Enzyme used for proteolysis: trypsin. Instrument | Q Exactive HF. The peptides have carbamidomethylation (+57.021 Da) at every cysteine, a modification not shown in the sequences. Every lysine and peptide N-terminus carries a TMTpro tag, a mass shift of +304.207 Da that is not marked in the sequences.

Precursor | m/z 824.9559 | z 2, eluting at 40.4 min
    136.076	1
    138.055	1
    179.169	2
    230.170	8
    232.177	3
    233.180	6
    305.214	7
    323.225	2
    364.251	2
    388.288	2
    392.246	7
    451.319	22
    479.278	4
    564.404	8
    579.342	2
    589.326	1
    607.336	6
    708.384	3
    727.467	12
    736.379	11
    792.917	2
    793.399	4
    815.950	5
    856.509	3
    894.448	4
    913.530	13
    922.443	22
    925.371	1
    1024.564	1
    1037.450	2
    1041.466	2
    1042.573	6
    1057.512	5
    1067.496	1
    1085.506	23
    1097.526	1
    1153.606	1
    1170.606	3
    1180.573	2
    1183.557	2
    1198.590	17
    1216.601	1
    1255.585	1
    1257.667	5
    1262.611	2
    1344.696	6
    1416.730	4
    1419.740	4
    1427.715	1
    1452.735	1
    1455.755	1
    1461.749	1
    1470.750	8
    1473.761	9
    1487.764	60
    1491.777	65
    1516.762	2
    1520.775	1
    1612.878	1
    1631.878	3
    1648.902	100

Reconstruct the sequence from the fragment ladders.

Neutral precursor mass: 1647.897 Da, from m/z 824.9559 at charge 2+.

Stepping through the y ions from the C-terminus, beginning from water plus a proton (19.018):
y1 451.319: +432.301 = K(+304.21)
y2 564.404: +113.085 = L/I
y3 727.467: +163.063 = Y
y4 856.509: +129.042 = E
y5 913.530: +57.021 = G
y6 1042.573: +129.043 = E
y8 1257.667: +215.094 = a gap consistent with N + T, or Q + S
Spacing between the final y ion and MH+: 391.24 = S with the terminal +304.21

b ladder, starting at 1.007 for a proton, read from the N-terminus:
b1 392.246: +391.239 = S with the terminal +304.21
b2 479.278: +87.032 = S
b3 607.336: +128.058 = Q
b4 736.379: +129.043 = E
b5 793.399: +57.020 = G
b6 922.443: +129.044 = E
b7 1085.506: +163.063 = Y
b8 1198.590: +113.084 = L/I
The whole peptide (MH+ - H2O) lies 432.30 above the last b ion, matching K(+304.21)

The match is the peptide SSQEGEYIK. Its calculated mass is 1647.896 Da. Note that the steps do not separate L from I.

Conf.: firm
Annotation:
p	1648.90
b7	1085.51
y1	451.32
b6	922.44
b8	1198.59
y5	913.53
y3	727.47
b4	736.38
y2	564.40
cleaved tag	305.21
b1	392.25
b3	607.34
y6	1042.57
y8	1257.67
p-H2O++	815.95
a7	1057.51
b5	793.40
a6	894.45
b2	479.28
a4	708.38
y4	856.51
a1	364.25
a3	579.34
b8-H2O	1180.57
imm(Y)	136.08
b7-H2O	1067.50
y7-NH3	1153.61
b3-H2O	589.33
y6-H2O	1024.56